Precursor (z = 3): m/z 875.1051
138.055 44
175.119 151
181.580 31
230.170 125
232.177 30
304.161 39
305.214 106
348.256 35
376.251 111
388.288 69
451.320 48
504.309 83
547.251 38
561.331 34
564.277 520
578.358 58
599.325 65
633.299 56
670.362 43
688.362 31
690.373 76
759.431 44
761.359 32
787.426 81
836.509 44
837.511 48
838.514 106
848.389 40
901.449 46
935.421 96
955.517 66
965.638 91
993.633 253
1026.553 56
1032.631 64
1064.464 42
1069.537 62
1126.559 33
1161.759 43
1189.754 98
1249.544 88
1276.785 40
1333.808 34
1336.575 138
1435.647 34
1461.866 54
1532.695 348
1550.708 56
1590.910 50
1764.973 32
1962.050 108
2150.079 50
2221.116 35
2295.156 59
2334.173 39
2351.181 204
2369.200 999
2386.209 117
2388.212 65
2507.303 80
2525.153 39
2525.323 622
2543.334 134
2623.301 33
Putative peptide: [TMTpro]-AQGK[TMTpro]PVSGQESSQS[Phospho]PYER [0.99]
Formula: C96[13C]14H178N27[15N]4O40P
Mass error: -0.1 ppm
Matched intensity: 44%
Taxon: Mus musculus
Order not shown by the fragments: P5-V6, Q13-S14, P15-Y16
Fragment annotation: y1 at 175.119 | y2 at 304.161 | y4 at 564.277 | b1 at 376.251 | b2 at 504.309 | b3 at 561.331 | b4 at 993.633 | b6 at 1189.754 | b7 at 1276.785 | b8 at 1333.808 | b9 at 1461.866 | b10 at 1590.910 | b12 at 1764.973 | y4-NH3 at 547.251 | y5-H3PO4 at 633.299 | y6-H3PO4 at 761.359 | y7-H3PO4 at 848.389 | y8-H3PO4 at 935.421 | y9-H3PO4 at 1064.464 | y11-H3PO4 at 1249.544 | y12-H3PO4 at 1336.575 | y13-H3PO4 at 1435.647 | y14-H3PO4 at 1532.695 | y17-H3PO4 at 2150.079 | b14-H3PO4 at 1962.050 | a1 at 348.256 | a4 at 965.638 | a6 at 1161.759 | precursor at 2623.301 | cleaved tag at 305.214

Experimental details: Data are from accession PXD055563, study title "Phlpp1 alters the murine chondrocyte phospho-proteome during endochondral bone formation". The sample was obtained from Mus musculus. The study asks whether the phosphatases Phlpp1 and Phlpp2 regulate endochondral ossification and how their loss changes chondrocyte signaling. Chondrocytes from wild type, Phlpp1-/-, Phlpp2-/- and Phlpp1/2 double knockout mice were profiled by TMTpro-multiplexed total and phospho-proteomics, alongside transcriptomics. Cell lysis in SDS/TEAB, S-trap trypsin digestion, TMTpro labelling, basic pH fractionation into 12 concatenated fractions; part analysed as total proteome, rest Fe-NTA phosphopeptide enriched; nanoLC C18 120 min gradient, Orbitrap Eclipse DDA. The sample: material: chondrocytes; extract: phosphopeptide enriched (Fe-NTA); fraction: 11. The digestion used trypsin.